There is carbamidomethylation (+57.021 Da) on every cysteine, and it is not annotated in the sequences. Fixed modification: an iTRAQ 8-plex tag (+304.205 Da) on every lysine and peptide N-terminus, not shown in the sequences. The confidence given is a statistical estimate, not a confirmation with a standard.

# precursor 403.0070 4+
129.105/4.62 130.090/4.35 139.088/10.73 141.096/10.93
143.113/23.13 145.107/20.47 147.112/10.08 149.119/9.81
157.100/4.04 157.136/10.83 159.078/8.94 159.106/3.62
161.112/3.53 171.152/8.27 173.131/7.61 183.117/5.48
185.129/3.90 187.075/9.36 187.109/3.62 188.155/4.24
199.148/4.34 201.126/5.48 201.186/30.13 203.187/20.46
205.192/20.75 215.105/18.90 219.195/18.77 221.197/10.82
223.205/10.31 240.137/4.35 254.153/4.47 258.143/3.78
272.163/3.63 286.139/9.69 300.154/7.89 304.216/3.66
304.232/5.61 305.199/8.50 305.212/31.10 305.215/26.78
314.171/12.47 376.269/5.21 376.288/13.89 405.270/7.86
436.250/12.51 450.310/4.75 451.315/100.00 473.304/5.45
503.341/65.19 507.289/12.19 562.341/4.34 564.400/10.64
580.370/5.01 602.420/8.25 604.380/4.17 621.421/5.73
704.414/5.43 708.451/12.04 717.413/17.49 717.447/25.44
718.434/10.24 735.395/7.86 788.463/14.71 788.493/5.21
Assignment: VVVDALSGLK
Estimated confidence: high
PTMs: only the fixed ones | Elemental formula: C59[13C]14H129N17[15N]2O20 | Theoretical neutral mass: 1608.0072 Da | Bond coverage: 8 of 9 | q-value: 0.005
What each peak is:
y1	451.315
b2	503.341
tag ion	305.212
b4	717.447
a1	376.288
internal VVD	314.171
y4	708.451
y2	564.400
internal VDA	286.139
b3	602.420
internal DAL	300.154
y3	621.421
b5	788.493
internal LSG	258.143

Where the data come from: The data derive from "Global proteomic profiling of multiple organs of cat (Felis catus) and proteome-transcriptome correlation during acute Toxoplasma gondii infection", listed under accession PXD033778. Taxon: Felis catus. The sample: time: 7 days post-infection. Protease: trypsin. Spectra were acquired on TripleTOF 5600.